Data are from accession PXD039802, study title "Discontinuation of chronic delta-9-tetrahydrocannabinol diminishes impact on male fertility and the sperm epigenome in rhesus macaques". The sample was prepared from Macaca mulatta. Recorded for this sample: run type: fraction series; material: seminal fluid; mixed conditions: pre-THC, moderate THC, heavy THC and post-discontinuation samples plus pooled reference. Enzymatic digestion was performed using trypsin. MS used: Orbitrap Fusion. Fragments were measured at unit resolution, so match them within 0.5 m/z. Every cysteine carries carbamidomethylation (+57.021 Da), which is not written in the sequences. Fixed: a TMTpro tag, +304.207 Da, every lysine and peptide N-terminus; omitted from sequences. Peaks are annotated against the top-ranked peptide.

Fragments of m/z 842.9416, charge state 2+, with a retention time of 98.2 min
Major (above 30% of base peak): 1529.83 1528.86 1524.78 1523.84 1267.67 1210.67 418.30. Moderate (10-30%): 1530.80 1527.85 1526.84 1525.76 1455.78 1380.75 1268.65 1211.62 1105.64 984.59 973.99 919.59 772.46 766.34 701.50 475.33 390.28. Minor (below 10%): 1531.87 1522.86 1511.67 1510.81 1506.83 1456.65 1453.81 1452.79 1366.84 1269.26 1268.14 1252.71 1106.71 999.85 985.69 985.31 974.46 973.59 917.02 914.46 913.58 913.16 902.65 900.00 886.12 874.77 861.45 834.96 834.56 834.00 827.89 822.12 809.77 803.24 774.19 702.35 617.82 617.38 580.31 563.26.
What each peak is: 580.31 [y5]; 766.34 [y6]; 913.58 [y7]; 984.59 [y8]; 1210.67 [y10]; 1267.67 [y11]; 418.30 [b1]; 475.33 [b2]; 701.50 [b4]; 772.46 [b5]; 919.59 [b6]; 1105.64 [b7]; 1252.71 [b8]; 1366.84 [b9]; 1453.81 [b10]; 1510.81 [b11]; 563.26 [y5-NH3]; 390.28 [a1]; 834.00 [parent-H2O^2]; 702.35 [b4 M+1]; 914.46 [y7 M+1]; 1106.71 [b7 M+1]; 1211.62 [y10 M+1]; 1511.67 [b11 M+1]
Suggested sequence: LGPEAFWFNSGR (0.99)
Cleavages seen: 10 of 11 | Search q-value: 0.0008 | Stretches of unproven order: P3-E4